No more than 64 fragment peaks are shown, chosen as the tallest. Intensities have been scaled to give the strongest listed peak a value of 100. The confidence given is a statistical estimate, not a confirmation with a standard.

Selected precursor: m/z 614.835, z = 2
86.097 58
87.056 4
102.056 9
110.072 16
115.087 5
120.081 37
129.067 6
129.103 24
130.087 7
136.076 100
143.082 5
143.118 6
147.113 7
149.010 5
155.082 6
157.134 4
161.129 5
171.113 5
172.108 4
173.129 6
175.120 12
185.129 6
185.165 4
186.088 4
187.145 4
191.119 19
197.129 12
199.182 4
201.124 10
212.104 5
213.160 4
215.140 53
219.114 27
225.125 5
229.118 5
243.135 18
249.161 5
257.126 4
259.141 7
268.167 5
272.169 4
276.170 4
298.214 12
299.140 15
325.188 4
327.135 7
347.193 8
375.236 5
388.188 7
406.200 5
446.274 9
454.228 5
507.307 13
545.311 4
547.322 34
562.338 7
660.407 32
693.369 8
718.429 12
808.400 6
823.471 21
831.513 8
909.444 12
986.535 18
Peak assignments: 276.170 y2, 375.236 y3, 446.274 y4, 547.322 y5, 660.407 y6, 823.471 y7, 986.535 y8, 243.135 b2, 406.200 b3, 172.108 y1-NH3, 259.141 y2-NH3, 225.125 b2-H2O, 388.188 b3-H2O, 102.056 a1, 215.140 a2, 143.118 internal AV-CO, 171.113 internal AV, 299.140 internal YY-CO, 327.135 internal YY, 86.097 imm. L/I, 136.076 imm. Y
Suggested sequence: EIYYITAVSR(me)
Confidence: fair, 70%
Measured neutral mass: 1227.655 Da

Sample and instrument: The study covers Candidatus Kuenenia stuttgartensis and Candidatus Brocadia sapporoensis. Sample conditions: material: enrichment culture biomass. Proteins were subjected to digestion with trypsin. Fragmentation: HCD; instrument: Q Exactive.